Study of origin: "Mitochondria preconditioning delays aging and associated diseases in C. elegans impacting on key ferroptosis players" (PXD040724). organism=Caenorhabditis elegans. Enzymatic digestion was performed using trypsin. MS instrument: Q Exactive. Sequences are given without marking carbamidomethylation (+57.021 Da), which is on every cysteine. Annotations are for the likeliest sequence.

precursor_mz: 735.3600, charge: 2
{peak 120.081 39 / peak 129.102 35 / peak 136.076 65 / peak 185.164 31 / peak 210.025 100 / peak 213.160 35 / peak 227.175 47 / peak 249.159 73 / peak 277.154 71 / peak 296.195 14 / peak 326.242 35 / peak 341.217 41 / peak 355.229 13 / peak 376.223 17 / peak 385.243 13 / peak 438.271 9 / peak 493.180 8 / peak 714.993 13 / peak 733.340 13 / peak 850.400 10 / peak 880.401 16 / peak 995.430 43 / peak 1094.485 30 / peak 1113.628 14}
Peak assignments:
m/z 733.340: y6
m/z 880.401: y7 +F
m/z 995.430: y8 +D
m/z 1094.485: y9 +V
m/z 277.154: b2 +IY
m/z 376.223: b3 +V
m/z 249.159: a2
m/z 120.081: F immonium
m/z 136.076: Y immonium
Best candidate: IYVVDFGNNCIR - 90%
PTMs: only the fixed ones
Calculated monoisotopic mass: 1468.7133 Da
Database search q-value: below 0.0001
From protein: Protein lin-41 (lin-41, Q9U489)